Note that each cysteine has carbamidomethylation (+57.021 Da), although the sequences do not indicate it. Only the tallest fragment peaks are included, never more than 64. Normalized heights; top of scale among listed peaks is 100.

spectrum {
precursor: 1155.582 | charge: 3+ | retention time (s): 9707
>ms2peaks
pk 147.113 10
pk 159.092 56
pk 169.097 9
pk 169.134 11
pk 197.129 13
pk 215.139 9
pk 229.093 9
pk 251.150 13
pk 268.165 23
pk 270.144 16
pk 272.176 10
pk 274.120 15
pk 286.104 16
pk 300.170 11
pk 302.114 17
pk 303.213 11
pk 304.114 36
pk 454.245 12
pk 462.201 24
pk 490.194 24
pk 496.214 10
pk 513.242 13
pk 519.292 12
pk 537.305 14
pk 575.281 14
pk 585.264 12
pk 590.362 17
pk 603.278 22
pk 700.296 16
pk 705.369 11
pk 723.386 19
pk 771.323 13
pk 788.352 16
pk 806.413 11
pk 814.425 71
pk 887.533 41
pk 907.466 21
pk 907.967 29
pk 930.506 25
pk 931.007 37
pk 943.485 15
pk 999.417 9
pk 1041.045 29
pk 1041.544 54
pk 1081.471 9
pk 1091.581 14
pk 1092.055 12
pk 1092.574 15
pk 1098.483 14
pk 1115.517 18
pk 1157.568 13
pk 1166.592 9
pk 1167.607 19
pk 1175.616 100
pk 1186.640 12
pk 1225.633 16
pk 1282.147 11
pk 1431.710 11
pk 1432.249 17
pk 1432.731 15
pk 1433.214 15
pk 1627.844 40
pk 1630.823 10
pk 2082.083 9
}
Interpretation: TSDWLNANNVPATPVAWPSQEGQNPSLSSIRK 90%
Molecular formula: C151H234N44O50
Monoisotopic mass: 3463.7120 Da
Bond coverage: 12 of 31
Measured neutral mass: 3463.724 Da
Order not shown by the fragments: T1-D3, N6-A7, N8-V10, P11-T13, P14-A16, P18-N24, P25-L27, S28-I30
Explained peaks: [(147.113, "y1 +K"), (303.213, "y2 +R"), (590.362, "y5 +SSI"), (887.533, "y8 +PSL"), (1627.844, "y15"), (814.425, "y15^2"), (907.466, "y16^2 +W"), (1041.045, "y19^2 +PVA"), (1175.616, "y22^2 +PAT"), (304.114, "b3 +TSD"), (490.194, "b4 +W"), (603.278, "b5 +L"), (788.352, "b7 +NA"), (1115.517, "b10 +NNV"), (286.104, "b3-18"), (585.264, "b5-18"), (700.296, "b6-17"), (999.417, "b9-17"), (1098.483, "b10-17"), (462.201, "a4"), (575.281, "a5"), (169.097, "internal PA"), (169.134, "internal VP-28"), (197.129, "internal VP"), (229.093, "internal NN"), (268.165, "internal VPA"), (270.144, "internal PAT"), (272.176, "internal WL-28"), (274.120, "internal DW-28"), (300.170, "internal WL"), (302.114, "internal DW"), (454.245, "internal PVAW"), (537.305, "internal PATPVA"), (159.092, "W immonium"), (907.967, "y16^2 isotope"), (1041.544, "y19^2 isotope")]

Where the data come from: The sample comes from Homo sapiens. The technique used to fragment the peptides was HCD.